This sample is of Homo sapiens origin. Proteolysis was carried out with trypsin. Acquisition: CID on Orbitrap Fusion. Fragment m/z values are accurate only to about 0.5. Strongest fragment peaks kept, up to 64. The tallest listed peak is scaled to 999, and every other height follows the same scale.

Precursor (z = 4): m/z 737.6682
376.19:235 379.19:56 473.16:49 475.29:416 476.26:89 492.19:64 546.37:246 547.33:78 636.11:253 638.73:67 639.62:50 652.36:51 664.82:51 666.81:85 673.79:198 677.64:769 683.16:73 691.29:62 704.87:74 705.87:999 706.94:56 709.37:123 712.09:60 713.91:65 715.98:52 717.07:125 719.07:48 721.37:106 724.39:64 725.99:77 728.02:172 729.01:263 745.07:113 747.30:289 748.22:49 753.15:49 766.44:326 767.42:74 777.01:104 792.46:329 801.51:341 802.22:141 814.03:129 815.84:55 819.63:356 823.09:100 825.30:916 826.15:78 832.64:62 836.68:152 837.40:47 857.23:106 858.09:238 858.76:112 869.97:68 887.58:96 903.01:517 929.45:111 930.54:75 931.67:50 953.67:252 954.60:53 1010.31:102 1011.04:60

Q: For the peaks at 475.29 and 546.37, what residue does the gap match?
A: The observed gap, 71.08, agrees with the residue mass of alanine (A), 71.04.

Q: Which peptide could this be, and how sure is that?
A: LQHIQAPLSWELVRPHIYGYAVK(+229.16) 99%

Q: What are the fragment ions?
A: y1 376.19 | y2 475.29 | y3 546.37 | y4 709.37 | y5 766.44 | y6 929.45 | y10^2 717.07 | y12^2 823.09 | y13^2 887.58 | y18^3 777.01 | y19^3 819.63 | y20^3 857.23 | y21^3 903.01 | b3 379.19 | b4 492.19 | b11^2 652.36 | b14^2 836.68 | b16^2 953.67 | b16^3 636.11 | b17^2 1010.31 | b17^3 673.79 | b18^3 728.02 | b20^3 801.51 | b21^3 825.30 | b22^3 858.09 | y2+i 476.26 | y3+i 547.33 | y5+i 767.42 | y6+i 930.54

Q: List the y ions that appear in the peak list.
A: y1, y2, y3, y4, y5, y6, y10, y12, y13, y18, y19, y20 and y21.